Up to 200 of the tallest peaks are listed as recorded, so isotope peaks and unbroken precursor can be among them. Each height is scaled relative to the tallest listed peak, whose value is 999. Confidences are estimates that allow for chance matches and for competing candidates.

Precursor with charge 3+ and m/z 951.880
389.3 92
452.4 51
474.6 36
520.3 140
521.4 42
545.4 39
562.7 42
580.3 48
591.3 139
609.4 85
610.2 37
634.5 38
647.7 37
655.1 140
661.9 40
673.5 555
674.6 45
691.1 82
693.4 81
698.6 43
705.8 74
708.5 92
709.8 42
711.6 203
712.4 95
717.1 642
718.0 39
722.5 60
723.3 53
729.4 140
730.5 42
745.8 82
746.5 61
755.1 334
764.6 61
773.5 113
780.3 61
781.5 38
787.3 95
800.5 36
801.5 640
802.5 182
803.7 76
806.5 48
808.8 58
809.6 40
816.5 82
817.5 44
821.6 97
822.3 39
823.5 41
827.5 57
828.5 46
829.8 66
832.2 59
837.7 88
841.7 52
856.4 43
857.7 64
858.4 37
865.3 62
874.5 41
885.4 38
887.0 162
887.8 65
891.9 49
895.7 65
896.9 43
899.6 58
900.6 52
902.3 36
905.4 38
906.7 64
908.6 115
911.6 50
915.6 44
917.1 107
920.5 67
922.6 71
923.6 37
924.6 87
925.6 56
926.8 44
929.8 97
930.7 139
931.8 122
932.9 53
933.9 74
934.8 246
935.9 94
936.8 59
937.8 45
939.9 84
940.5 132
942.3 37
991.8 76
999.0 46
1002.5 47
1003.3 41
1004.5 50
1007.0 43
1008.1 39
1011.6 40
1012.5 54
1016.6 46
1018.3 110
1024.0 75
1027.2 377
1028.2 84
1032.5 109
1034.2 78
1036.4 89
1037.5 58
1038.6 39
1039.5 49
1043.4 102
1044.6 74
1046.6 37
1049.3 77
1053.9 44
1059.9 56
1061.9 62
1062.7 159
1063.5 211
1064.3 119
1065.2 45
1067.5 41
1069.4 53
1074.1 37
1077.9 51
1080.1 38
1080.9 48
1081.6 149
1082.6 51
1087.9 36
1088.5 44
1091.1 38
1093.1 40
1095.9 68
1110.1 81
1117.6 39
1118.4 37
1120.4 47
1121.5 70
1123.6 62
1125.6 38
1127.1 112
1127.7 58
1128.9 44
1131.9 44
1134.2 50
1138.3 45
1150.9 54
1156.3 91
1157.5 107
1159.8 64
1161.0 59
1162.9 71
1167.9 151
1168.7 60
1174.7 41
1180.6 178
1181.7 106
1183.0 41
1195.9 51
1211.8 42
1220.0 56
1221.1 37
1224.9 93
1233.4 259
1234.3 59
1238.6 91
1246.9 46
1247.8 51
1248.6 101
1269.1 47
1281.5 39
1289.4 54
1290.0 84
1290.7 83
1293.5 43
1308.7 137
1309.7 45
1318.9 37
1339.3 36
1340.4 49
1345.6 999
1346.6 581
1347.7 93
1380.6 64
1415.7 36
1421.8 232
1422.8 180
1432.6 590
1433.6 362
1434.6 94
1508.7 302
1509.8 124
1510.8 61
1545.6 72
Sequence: LFVLKQPVGVVGAISPWNFPLAMITR
Assignment confidence: 0.99
Mods: none; Formula: C137H217N33O31S; Theoretical neutral mass: 2852.6139 Da; Matched intensity: 49%; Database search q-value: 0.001; Protein match: Succinate-semialdehyde dehydrogenase (KIW84_010327, A0A9D4YJN2); Position in protein: 229-254; Neutral mass: 2852.618 Da
Marked peaks: {"389.3": "y3", "520.3": "y4", "591.3": "y5", "801.5": "y7", "1062.7": "y9", "1248.6": "y10", "1345.6": "y11", "673.5": "y11^2", "1432.6": "y12", "717.1": "y12^2", "773.5": "y13^2", "837.7": "y15^2", "887.0": "y16^2", "1127.1": "y21^2", "729.4": "b6", "1081.6": "b10", "1180.6": "b11", "1308.7": "b13", "655.1": "b13^2", "1421.8": "b14", "711.6": "b14^2", "1508.7": "b15", "755.1": "b15^2", "1027.2": "b19^2", "1167.9": "b22^2", "1233.4": "b23^2", "1290.0": "b24^2", "1290.7": "b13-H2O", "1063.5": "y20^2 or b10-H2O", "521.4": "y4 iso1", "730.5": "b6 iso1", "802.5": "y7 iso1", "1082.6": "b10 iso1", "1181.7": "b11 iso1", "1309.7": "b13 iso1", "1346.6": "y11 iso1", "1422.8": "b14 iso1", "1433.6": "y12 iso1", "1509.8": "b15 iso1"}

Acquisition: The material is from Lathyrus oleraceus. Sample details: strain: k-8274 (cv. Vendevil, highly responsive); material: root; treatment: Rhizobium leguminosarum bv. viciae RCAM 1026 + arbuscular mycorrhizal fungi; time: 4 weeks growth; medium: non-sterile soil. Digest: trypsin. Precursors were fragmented using CID; instrument: LTQ Orbitrap. MS2 resolution: low (0.5 m/z tolerance).